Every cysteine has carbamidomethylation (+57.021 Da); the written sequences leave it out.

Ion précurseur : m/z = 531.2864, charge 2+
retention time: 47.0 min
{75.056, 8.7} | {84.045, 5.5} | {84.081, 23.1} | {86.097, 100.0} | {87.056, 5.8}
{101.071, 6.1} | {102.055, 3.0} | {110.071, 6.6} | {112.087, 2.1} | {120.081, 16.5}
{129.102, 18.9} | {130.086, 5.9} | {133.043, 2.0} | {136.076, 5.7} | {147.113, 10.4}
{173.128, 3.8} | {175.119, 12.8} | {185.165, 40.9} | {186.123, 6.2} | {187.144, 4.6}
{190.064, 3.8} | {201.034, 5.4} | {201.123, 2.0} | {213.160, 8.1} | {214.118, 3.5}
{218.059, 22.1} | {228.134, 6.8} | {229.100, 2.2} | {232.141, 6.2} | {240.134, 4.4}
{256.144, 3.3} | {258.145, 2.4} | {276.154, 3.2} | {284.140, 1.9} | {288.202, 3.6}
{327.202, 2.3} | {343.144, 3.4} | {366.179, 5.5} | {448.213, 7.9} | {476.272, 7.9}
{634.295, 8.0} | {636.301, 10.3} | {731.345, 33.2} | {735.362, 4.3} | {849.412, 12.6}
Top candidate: VLNVCSLEK - 0.99
Calculated monoisotopic mass: 1060.5587 Da; Error: -0.4 ppm; Bond coverage: 6 of 8; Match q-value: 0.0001; Neutral mass: 1060.558 Da; Order not shown by the fragments: V1-L2, S6-L7
Explained peaks:
86.097	L/I immonium
185.165	a2+
84.081	K-NH3 immonium
129.102	y1-H2O+
849.412	y7+
147.113	y1+
636.301	y5+
213.160	b2+
476.272	y4+
228.134	LN internal
186.123	NV-CO internal
130.086	y1-NH3+
87.056	N immonium
84.045	E-H2O immonium
735.362	y6+
173.128	SL-CO internal
214.118	NV internal
276.154	y2+
102.055	E immonium
258.145	y2-H2O+
327.202	b3+
133.043	C(cam) immonium
201.123	SL internal

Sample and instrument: Derived from Arabidopsis thaliana. The peptides result from digestion with trypsin. Acquisition instrument: Q Exactive.